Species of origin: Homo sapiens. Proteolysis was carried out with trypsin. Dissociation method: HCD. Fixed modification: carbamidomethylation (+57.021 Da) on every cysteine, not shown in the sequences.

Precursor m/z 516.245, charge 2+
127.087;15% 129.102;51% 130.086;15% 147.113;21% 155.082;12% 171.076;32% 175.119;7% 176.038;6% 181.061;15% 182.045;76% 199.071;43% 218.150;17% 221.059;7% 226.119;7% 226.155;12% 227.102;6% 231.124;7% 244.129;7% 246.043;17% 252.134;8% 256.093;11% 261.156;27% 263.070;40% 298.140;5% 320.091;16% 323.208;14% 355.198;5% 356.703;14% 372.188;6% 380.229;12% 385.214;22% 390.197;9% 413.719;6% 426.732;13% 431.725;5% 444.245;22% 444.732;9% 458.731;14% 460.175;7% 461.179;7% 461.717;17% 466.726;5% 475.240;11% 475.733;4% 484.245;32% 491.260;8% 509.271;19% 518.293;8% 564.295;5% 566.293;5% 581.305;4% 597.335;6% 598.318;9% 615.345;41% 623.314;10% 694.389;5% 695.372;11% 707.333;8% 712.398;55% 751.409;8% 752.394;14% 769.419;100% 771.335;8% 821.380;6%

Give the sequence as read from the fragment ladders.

Precursor m/z = 516.245, charge = 2+, neutral mass = 1030.475 Da.

y ladder as read from the C-terminus, with water plus a proton (19.018) as the base:
y1 147.113: +128.095 = K
y2 261.156: +114.043 = N
y3 390.197: +129.041 = E
y4 518.293: +128.096 = K
y5 615.345: +97.052 = P
y6 712.398: +97.053 = P
y7 769.419: +57.021 = G
From the final y ion to the whole peptide (MH+): 262.06 = possibly D + M(+15.99), or M + M

b series (read from the N-terminus; start 1.007, a proton):
b2 263.070: +262.063 = possibly D + M(+15.99), or M + M
b3 320.091: +57.021 = G
b ion 771.335: +451.244 = a gap that this step does not resolve
Subtract the last b ion from the whole peptide (MH+, less water): 242.14 = possibly E + L/I, or K + N

Result: [gap 262.063]GPPKENK, incomplete where a mass is shown.

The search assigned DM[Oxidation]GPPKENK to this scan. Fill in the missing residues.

262.063 Da is DM[Oxidation], whose residues add up to 262.062.
Its calculated mass is 1030.475 Da, and the precursor gives 1030.475.

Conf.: 0.99
Labelled peaks: 769.42 y7, 712.40 y6, 129.10 y1-H2O, 199.07 b2-CH4SO, 615.35 y5, 263.07 b2, 484.25 precursor-CH4SO^2+, 261.16 y2, 385.21 y7^2+, 147.11 y1, 320.09 b3, 127.09 int. GP-CO, 130.09 y1-NH3, 356.70 y6^2+, 752.39 y7-NH3, 458.73 y8^2+, 323.21 int. PPK, 426.73 y8-CH4SO^2+, 226.16 int. PK, 155.08 int. GP, 380.23 int. GPPK, 256.09 b3-CH4SO, 695.37 y6-NH3, 390.20 y3, 598.32 y5-NH3, 771.34 b7, 751.41 y7-H2O, 707.33 b7-CH4SO, 518.29 y4, 252.13 int. GPP, 244.13 y2-NH3, 597.34 y5-H2O, 372.19 y3-H2O, 821.38 b8-CH4SO, 694.39 y6-H2O, 355.20 int. PKE, 566.29 int. PPKEN